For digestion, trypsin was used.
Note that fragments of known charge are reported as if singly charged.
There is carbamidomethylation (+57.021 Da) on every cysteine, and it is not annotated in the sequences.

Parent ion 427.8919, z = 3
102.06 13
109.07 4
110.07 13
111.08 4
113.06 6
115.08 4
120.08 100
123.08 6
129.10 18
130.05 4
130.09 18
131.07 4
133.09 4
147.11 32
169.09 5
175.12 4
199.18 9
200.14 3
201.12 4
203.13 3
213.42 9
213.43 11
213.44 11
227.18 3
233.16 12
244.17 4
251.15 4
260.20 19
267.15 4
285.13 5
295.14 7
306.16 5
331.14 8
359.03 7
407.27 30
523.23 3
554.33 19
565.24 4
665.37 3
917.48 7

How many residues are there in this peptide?
10 amino acid residues.

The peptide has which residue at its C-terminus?
Lysine (K).

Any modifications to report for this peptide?
No.

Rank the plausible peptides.
NLHFSEFFLK (confidence 99%)

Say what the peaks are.
102.06: immonium E | 110.07: immonium H | 120.08: immonium F | 129.10: y1-H2O | 130.09: y1-NH3 | 147.11: y1 | 200.14: a2 | 251.15: internal LH | 260.20: y2 | 267.15: internal FF-CO | 285.13: internal HF | 295.14: internal FF | 407.27: y3 | 554.33: y4 | 665.37: y5-H2O | 917.48: y7